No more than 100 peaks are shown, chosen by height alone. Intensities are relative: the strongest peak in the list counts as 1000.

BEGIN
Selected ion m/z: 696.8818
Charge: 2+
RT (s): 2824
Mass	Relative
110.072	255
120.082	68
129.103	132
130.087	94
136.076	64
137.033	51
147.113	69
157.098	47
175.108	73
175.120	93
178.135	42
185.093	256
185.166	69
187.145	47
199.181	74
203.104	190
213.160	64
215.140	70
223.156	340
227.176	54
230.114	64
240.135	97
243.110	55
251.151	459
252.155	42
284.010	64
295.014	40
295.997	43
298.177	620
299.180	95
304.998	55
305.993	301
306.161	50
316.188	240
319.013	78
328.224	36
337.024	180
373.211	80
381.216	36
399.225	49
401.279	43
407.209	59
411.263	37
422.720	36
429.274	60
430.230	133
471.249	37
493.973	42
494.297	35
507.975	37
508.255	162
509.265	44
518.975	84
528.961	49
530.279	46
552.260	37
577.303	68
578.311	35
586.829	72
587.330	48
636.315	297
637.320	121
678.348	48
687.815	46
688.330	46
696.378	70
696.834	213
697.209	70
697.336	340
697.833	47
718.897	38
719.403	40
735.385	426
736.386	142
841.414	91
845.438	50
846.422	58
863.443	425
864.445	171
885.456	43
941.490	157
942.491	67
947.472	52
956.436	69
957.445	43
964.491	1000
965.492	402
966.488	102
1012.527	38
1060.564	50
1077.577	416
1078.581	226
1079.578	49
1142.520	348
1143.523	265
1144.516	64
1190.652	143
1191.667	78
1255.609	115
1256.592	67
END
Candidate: TTLLTQVQTTMR (near certain, 99%)
Theoretical neutral mass: 1391.7442 Da
Precursor error: +3.4 ppm
Intensity explained: 53%
From protein: Dynactin subunit 2 (DCTN2, Q13561)
Position in protein: 368-379
Species: Homo sapiens
Observed mass: 1391.749 Da
Interpreted peaks: [(175.108, "a2"), (175.120, "y1"), (185.093, "b2-H2O"), (187.145, "internal TL-CO"), (199.181, "internal LL-CO"), (203.104, "b2"), (215.140, "internal TL"), (227.176, "internal LL"), (230.114, "internal TQ"), (298.177, "b3-H2O"), (299.180, "b3-H2O 13C"), (306.161, "y2"), (316.188, "b3"), (328.224, "internal TLL"), (401.279, "a4"), (407.209, "y3"), (411.263, "b4-H2O"), (429.274, "b4"), (430.230, "internal VQTT"), (508.255, "y4"), (586.829, "y10-H2O++"), (587.330, "y10-H2O++ 13C"), (636.315, "y5"), (637.320, "y5 13C"), (735.385, "y6"), (736.386, "y6 13C"), (845.438, "y7-H2O"), (846.422, "y7-NH3"), (863.443, "y7"), (864.445, "y7 13C"), (947.472, "y8-NH3"), (964.491, "y8"), (965.492, "y8 13C"), (966.488, "y8 13C2"), (1077.577, "y9"), (1078.581, "y9 13C"), (1079.578, "y9 13C2"), (1190.652, "y10")]

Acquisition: This one is from Homo sapiens. Acquired with HCD fragmentation.